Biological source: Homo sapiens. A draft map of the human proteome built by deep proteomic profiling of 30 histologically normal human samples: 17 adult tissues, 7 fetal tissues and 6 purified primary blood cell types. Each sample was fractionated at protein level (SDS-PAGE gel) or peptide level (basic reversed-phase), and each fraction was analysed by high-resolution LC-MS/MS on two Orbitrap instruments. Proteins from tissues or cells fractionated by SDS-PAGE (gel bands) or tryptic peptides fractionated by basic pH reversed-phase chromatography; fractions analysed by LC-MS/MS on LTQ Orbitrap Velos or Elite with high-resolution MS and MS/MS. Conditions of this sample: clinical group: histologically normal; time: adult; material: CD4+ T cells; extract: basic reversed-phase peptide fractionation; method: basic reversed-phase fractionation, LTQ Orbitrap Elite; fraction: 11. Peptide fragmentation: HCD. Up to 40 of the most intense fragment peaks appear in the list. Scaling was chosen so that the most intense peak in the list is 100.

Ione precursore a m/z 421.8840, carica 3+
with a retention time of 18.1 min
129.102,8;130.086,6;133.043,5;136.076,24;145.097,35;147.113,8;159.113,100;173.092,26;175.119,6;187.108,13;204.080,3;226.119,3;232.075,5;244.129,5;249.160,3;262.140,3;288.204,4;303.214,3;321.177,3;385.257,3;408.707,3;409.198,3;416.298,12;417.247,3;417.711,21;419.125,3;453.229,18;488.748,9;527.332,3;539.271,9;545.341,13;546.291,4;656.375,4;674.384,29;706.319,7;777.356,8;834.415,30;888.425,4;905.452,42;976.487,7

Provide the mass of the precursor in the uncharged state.
1262.630 Da, where the mass equals 3 times (m/z − 1.00728).

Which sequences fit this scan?
SVTAAC[+57.0215]EELRK (secure)

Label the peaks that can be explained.
129.10 y1-H2O; 130.09 y1-NH3; 133.04 Imm-C(cam); 145.10 internal TA-CO; 147.11 y1; 159.11 a2; 173.09 internal TA; 187.11 b2; 204.08 internal AC[+57.0215]-CO; 226.12 internal TAA-H2O; 232.08 internal AC[+57.0215]; 244.13 internal TAA; 303.21 y2; 408.71 y6-H2O++; 409.20 y6-NH3++; 416.30 y3; 417.71 y6++; 419.13 internal C[+57.0215]EE; 453.23 y7++; 488.75 y8++; 527.33 y4-H2O; 539.27 y9++; 545.34 y4; 656.38 y5-H2O; 674.38 y5; 834.42 y6; 888.43 y7-NH3; 905.45 y7; 976.49 y8

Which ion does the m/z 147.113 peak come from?
m/z 147.113 is labelled y1, which refers to the last residue (K), charge 1+.

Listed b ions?
b2.

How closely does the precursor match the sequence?
The theoretical value, m/z 421.8836, yields a relative error of +1.0 ppm.